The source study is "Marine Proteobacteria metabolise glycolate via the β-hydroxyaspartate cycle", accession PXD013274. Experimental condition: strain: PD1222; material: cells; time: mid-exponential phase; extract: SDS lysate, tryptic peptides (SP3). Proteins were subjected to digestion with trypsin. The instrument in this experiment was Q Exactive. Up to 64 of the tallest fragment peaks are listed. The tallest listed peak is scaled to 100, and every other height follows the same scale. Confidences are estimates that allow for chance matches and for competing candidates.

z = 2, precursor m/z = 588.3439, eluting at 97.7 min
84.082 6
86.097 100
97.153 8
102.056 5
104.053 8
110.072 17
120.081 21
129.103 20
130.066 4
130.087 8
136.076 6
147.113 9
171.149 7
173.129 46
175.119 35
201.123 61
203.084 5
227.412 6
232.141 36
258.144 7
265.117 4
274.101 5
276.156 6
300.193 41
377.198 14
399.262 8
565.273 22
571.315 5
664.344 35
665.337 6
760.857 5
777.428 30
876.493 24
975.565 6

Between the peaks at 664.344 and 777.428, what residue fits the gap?
The interval measures 113.084 and matches leucine or isoleucine (L/I), residue mass 113.084.

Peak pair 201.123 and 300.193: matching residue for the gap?
Subtraction gives 99.070, which matches the residue mass of valine (V) (99.068).

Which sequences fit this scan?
{"SLVVLVFADGR": "99%"}

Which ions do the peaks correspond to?
175.119 → y(1)+
232.141 → y(2)+
565.273 → y(5)+
664.344 → y(6)+
777.428 → y(7)+
876.493 → y(8)+
975.565 → y(9)+
201.123 → b(2)+
300.193 → b(3)+
399.262 → b(4)+
173.129 → a(2)+
86.097 → immonium L/I
120.081 → immonium F

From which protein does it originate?
Heat-inducible transcription repressor HrcA (hrcA, A1AXY2), residues 154 to 164.